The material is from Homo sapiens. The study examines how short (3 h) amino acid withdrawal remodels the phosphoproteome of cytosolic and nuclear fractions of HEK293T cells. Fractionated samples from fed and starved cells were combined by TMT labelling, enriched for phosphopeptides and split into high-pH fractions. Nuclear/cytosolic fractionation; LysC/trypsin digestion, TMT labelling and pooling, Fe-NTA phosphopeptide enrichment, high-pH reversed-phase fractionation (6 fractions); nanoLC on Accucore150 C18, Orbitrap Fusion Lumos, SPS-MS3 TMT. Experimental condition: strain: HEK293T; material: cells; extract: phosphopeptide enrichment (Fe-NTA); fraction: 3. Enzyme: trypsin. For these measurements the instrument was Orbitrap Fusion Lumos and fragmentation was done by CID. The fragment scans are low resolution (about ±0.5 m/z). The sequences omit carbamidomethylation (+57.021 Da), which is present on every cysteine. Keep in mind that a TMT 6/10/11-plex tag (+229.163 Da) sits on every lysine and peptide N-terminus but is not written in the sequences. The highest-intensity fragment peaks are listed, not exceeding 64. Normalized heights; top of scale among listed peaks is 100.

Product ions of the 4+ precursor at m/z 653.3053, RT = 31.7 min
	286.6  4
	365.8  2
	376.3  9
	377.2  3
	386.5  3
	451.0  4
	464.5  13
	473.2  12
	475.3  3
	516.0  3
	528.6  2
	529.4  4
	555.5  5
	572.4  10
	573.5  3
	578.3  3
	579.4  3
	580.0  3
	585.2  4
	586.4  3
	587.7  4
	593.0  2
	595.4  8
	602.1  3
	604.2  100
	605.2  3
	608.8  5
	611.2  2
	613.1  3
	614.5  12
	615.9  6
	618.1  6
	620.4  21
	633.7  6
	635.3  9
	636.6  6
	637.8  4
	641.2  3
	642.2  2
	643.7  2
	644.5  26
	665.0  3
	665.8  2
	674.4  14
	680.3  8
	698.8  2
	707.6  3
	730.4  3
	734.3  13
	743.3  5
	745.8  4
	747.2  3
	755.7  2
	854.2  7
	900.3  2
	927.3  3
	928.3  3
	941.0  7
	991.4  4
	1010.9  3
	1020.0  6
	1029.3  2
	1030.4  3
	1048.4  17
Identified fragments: none made
Top hit: unidentified